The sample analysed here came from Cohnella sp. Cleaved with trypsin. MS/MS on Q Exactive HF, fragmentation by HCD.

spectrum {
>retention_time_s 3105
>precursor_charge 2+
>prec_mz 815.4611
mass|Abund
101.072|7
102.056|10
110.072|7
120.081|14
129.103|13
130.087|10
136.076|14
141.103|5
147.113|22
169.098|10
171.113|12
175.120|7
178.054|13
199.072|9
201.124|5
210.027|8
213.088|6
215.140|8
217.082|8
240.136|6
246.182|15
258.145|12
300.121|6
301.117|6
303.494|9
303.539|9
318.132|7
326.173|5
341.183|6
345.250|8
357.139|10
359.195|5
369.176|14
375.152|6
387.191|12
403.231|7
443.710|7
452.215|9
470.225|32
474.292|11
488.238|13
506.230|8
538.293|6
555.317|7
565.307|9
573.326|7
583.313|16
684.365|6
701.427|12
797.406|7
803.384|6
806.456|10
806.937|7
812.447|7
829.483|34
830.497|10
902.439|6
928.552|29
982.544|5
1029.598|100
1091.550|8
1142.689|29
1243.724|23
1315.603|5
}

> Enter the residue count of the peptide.
A total of 15 residues.

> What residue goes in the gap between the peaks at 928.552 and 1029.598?
Gap: 101.046 | Match: threonine (T) | Residue mass: 101.048

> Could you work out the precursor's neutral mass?
First m/z − 1.00728, then × 2: 1628.908 Da.

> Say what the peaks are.
147.113 [y1], 246.182 [y2], 345.250 [y3], 474.292 [y4], 701.427 [y6], 829.483 [y7], 928.552 [y8], 1029.598 [y9], 1142.689 [y10], 1243.724 [y11], 171.113 [b2], 258.145 [b3], 387.191 [b4], 488.238 [b5], 129.103 [y1-H2O], 130.087 [y1-NH3], 812.447 [y7-NH3], 240.136 [b3-H2O], 369.176 [b4-H2O], 470.225 [b5-H2O], 583.313 [b6-H2O], 684.365 [b7-H2O], 359.195 [a4], 806.456 [prec-H2O++], 806.937 [prec-NH3++], 199.072 [int(SE-H2O)], 201.124 [int(TV)], 215.140 [int(TI)], 217.082 [int(SE)], 300.121 [int(SET-H2O)], 318.132 [int(SET)], 375.152 [int(GSET)], 101.072 [Q immonium], 102.056 [E immonium]

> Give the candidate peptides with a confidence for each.
LGSETITVQNLEVVK (prob. 0.99)

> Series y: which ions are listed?
y1, y2, y3, y4, y6, y7, y8, y9, y10 and y11.

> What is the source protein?
Large ribosomal subunit protein uL3 (rplC, A0ABT6TAM5, Cohnella hashimotonis), residues 162 to 176.

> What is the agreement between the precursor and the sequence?
m/z (calc) = 815.4565; error = +5.6 ppm.

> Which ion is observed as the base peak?
m/z 1029.598 = y9; the last 9 residues (TVQNLEVVK), charge 1+.